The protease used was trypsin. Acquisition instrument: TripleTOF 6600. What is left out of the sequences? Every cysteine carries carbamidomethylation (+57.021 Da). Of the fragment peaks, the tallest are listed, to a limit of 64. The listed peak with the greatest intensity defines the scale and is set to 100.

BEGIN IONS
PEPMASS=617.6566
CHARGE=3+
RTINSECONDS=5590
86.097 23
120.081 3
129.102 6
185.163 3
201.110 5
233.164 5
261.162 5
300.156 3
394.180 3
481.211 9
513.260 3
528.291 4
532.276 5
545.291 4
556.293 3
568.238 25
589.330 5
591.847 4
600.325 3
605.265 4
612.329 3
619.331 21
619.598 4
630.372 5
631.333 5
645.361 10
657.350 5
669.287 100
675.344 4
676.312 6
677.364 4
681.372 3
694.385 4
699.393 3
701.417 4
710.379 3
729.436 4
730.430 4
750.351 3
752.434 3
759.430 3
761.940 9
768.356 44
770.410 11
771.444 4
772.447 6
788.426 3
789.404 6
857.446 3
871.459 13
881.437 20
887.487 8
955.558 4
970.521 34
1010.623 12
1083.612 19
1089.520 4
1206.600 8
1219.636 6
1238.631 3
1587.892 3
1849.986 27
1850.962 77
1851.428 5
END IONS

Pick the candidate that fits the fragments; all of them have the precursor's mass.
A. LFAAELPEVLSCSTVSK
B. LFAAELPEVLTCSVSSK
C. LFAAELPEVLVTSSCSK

LFAAELPEVLVTSSCSK, option C.

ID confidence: 99%
Fragment annotation: y6 at 669.287, parent at 1850.962, y7 at 768.356, b9 at 970.521, y5 at 568.238, Imm-L/I at 86.097, y8 at 881.437, b10 at 1083.612, b8 at 871.459, b6 at 645.361, y4 at 481.211, y11 at 1206.600, y1-H2O at 129.102, b5 at 532.276, b2 at 261.162, a2 at 233.164, Imm-F at 120.081, y7-H2O at 750.351, y3 at 394.180